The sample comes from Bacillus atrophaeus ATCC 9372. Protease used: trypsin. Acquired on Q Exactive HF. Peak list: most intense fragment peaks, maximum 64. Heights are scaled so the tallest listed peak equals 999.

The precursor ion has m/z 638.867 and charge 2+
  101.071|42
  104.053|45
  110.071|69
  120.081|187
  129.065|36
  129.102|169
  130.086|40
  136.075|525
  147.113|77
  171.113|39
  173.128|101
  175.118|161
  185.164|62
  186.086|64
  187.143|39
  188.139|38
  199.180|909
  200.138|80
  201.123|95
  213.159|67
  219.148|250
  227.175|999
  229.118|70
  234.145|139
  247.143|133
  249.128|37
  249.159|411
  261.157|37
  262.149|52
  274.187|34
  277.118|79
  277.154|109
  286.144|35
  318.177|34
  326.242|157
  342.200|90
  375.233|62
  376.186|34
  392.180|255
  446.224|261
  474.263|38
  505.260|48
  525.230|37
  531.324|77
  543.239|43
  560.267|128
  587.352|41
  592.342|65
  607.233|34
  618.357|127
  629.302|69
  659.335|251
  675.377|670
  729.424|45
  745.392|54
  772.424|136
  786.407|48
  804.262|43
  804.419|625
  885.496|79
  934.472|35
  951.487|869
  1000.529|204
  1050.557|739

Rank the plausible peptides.
1. LIVFEGSGVISR (confidence 0.99)

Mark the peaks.
175.118: y1+
262.149: y2+
375.233: y3+
531.324: y5+
618.357: y6+
675.377: y7+
804.419: y8+
951.487: y9+
1050.557: y10+
227.175: b2+
326.242: b3+
786.407: y8-H2O+
199.180: a2+
173.128: internal IS-CO
185.164: internal IV-CO
201.123: internal IS
213.159: internal IV
219.148: internal VF-CO
247.143: internal VF
277.118: internal FE
376.186: internal VFE
120.081: immonium F

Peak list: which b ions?
b2 and b3.

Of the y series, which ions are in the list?
y1, y2, y3, y5, y6, y7, y8, y9 and y10.

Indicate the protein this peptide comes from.
ABC protein involved in RecA-independent precise excision of transposons (BATR1942_01285, A0ABN3Z5H3), residues 507 to 518.

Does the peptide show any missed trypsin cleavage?
Count: 0.